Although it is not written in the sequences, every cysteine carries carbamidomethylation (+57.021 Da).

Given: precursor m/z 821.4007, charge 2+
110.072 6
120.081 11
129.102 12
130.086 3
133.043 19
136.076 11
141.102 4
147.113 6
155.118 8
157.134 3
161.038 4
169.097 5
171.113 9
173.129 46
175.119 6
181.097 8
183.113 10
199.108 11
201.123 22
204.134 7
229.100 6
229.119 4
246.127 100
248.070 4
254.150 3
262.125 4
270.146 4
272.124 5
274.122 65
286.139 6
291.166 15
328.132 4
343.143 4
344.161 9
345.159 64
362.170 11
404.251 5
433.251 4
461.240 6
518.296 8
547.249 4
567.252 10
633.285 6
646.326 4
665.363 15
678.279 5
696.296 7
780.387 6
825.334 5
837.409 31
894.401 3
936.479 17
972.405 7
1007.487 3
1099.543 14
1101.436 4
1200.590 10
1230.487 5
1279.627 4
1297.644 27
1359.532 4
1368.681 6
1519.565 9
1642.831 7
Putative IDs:
#1 CLAPTYVGDFNLSGK (0.99)
PTMs: only the fixed ones | Molecular formula: C73H112N18O23S | Matched intensity: 81% | Cleavages seen: 13 of 14 | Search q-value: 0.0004
Fragment ions: a2 (246.127); b2 (274.122); b3 (345.159); int(LS-CO) (173.129); y8 (837.409); y12 (1297.644); int(LS) (201.123); a1 (133.043); y9 (936.479); y6 (665.363); y3 (291.166); y10 (1099.543); y1-H2O (129.102); Y immonium (136.076); int(PTY) (362.170); int(PT) (199.108); F immonium (120.081); y11 (1200.590); int(LS-H2O) (183.113); int(PT-CO) (171.113); int(PTY-H2O) (344.161); int(PT-H2O) (181.097); y5 (518.296); y2 (204.134); int(PTYVGD) (633.285); y13 (1368.681); y1 (147.113); y7 (780.387); int(PTYV) (461.240); y4 (404.251); int(AP) (169.097); int(VGD) (272.124); int(AP-CO) (141.102); int(APT) (270.146); y12-H2O (1279.627); y1-NH3 (130.086)

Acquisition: The study's record names Spodoptera frugiperda and Trichoplusia ni. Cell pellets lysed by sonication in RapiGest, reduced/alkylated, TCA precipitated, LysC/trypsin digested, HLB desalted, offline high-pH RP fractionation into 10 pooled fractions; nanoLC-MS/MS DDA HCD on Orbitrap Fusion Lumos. Conditions of this sample: strain: Sf21; material: cells; extract: tryptic peptides, high pH reversed-phase prefractionated; method: MaxQuant Andromeda peak list, HCD FTMS. The proteins underwent trypsin digestion. The peak lists were processed by MaxQuant, which moves fragments of known charge to their 1+ m/z.